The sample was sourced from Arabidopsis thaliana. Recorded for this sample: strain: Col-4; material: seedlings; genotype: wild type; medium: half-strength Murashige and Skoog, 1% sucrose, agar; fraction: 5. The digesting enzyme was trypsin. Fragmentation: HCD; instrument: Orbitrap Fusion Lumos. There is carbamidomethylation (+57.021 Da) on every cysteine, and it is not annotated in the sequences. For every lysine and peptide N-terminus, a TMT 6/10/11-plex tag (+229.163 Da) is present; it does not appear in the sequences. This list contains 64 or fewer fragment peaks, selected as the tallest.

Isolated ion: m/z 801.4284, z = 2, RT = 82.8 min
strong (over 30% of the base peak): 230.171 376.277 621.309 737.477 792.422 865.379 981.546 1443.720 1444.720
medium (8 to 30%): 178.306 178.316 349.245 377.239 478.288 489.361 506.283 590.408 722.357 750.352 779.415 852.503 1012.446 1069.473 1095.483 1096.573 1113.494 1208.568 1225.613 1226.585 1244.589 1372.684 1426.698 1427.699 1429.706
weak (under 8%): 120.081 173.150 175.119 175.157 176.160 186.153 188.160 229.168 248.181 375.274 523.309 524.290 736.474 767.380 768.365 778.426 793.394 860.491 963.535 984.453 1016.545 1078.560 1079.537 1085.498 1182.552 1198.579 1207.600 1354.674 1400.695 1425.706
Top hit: FEDEN(deam)FTLK [99%]
Modified residues: deamidation on N5
Precursor error: +2.0 ppm
Bond coverage: 8 of 8
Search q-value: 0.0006
Neutral mass: 1600.842 Da
Fragment ions: 120.081: imm(F), 230.171: intact tag, 349.245: a1, 376.277: y1, 377.239: b1, 478.288: a2, 489.361: y2, 506.283: b2, 590.408: y3, 621.309: b3, 722.357: a4, 737.477: y4, 750.352: b4, 792.422: prec-H2O(2+), 852.503: y5, 865.379: b5, 963.535: y6-H2O, 981.546: y6, 984.453: a6, 1012.446: b6, 1078.560: y7-H2O, 1079.537: y7-NH3, 1085.498: a7, 1095.483: b7-H2O, 1096.573: y7, 1113.494: b7, 1198.579: a8, 1207.600: y8-H2O, 1208.568: b8-H2O, 1225.613: y8, 1226.585: b8